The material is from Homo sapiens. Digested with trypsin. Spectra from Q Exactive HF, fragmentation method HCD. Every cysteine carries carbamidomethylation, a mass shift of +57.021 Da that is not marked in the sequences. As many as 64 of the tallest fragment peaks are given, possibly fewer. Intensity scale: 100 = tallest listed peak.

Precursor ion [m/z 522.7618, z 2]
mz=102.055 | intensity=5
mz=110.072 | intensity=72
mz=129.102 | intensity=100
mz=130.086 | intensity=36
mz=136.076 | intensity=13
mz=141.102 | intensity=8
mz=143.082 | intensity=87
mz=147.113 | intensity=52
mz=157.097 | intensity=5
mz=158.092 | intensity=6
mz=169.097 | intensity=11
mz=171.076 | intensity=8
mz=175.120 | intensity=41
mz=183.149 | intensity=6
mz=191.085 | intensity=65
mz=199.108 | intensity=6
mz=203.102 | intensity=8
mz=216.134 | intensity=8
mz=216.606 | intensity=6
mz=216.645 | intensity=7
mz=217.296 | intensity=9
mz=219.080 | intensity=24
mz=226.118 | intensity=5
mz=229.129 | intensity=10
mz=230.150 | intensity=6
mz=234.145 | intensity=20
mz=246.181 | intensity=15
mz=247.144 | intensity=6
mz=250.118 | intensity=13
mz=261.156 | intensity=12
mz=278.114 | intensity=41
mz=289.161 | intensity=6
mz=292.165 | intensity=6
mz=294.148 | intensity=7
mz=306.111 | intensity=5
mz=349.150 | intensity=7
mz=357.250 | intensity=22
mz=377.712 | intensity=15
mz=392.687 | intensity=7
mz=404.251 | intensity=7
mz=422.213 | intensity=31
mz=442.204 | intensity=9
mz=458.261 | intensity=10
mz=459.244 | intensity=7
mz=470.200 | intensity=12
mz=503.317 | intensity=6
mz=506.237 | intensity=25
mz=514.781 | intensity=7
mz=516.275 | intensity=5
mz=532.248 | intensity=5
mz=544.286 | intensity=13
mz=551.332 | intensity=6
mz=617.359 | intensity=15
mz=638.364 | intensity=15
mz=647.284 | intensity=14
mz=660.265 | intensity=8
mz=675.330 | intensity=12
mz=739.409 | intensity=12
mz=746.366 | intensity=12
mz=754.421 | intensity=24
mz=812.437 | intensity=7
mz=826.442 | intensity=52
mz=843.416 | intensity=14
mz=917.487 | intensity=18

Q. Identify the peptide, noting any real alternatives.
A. SMSTSGHPIK
Confidence: almost certain

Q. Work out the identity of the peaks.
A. y(1)-H2O 129.102, imm. H 110.072, a(2) 191.085, y(1) 147.113, y(8) 826.442, a(3) 278.114, y(1)-NH3 130.086, b(2) 219.080, y(3) 357.250, y(6) 638.364, y(7) 739.409, y(5) 551.332, b(3) 306.111